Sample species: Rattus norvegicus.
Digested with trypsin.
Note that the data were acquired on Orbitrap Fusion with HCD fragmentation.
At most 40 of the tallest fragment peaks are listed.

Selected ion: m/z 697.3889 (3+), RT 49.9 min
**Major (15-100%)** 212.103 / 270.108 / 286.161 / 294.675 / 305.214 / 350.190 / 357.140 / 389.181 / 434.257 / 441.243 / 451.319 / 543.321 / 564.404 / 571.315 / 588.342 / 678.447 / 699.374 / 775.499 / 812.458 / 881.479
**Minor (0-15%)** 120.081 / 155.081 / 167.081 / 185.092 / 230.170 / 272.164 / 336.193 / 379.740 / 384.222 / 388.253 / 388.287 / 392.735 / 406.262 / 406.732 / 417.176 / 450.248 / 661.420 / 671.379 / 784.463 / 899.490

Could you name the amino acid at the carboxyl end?
K, lysine.

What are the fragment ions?
ion	m/z
y1	451.32
y2	564.40
y3	678.45
y4	775.50
y4²⁺	388.25
b1	434.26
b2	571.32
b2²⁺	286.16
b3	699.37
b3²⁺	350.19
b4	812.46
b4²⁺	406.73
b5	899.49
b5²⁺	450.25
y3-NH3	661.42
y4-NH3²⁺	379.74
b5-H2O	881.48
b5-H2O²⁺	441.24
a1	406.26
a2	543.32
a3	671.38
a4	784.46
internal PG	155.08
internal SP-H2O	167.08
internal SP	185.09
internal PN	212.10
internal PGD	270.11
internal SPGD	357.14
internal PGDF	417.18
Imm-F	120.08
tag ion	305.21

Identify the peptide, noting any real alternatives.
  [TMTpro]-EHQISPGDFPNLK[TMTpro]: 99%